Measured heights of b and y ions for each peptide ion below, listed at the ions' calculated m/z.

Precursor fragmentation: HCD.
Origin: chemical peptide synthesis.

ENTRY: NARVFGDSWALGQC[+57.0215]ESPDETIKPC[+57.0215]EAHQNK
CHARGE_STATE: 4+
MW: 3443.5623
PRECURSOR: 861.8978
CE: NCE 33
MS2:
147.113	13 (y1+)
186.087	20 (b2+)
261.156	12 (y2+)
342.188	7 (b3+)
389.214	15 (y3+)
441.257	6 (b4+)
517.246	22 (b9++)
526.273	18 (y4+)
552.765	14 (b10++)
556.267	11 (y14+++)
556.269	11 (y9++)
588.325	14 (b5+)
597.310	18 (y5+)
663.335	9 (y11++)
727.856	13 (y12++)
760.374	50 (b7+)
833.896	50 (y14++)
847.406	69 (b8+)
877.412	41 (y15++)
941.934	35 (y16++)
983.436	100 (y8+)
1021.949	35 (y17++)
1033.485	42 (b9+)
1104.522	83 (b10+)
1111.531	30 (y9+)
1114.489	32 (y19++)
1171.031	13 (y20++)
1217.606	20 (b11+)
1274.628	17 (b12+)
1325.663	12 (y11+)
END

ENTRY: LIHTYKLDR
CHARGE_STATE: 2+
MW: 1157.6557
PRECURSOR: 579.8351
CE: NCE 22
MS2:
175.119	12 (y1+)
227.175	4 (b2+)
290.146	2 (y2+)
364.234	15 (b3+)
403.230	2 (y3+)
465.282	5 (b4+)
466.751	100 (y7++)
523.293	9 (y8++)
531.325	3 (y4+)
628.345	2 (b5+)
694.388	10 (y5+)
756.440	2 (b6+)
795.436	22 (y6+)
932.495	11 (y7+)
984.551	10 (b8+)
END

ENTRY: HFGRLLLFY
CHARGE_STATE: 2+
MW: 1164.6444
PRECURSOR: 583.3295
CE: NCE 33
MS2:
182.081	35 (y1+)
285.135	23 (b2+)
306.174	3 (b5++)
329.150	27 (y2+)
362.716	37 (b6++)
419.258	64 (b7++)
492.793	32 (b8++)
498.257	5 (b4+)
611.341	6 (b5+)
724.425	28 (b6+)
837.509	56 (b7+)
881.524	66 (y7+)
984.578	13 (b8+)
1028.593	100 (y8+)
END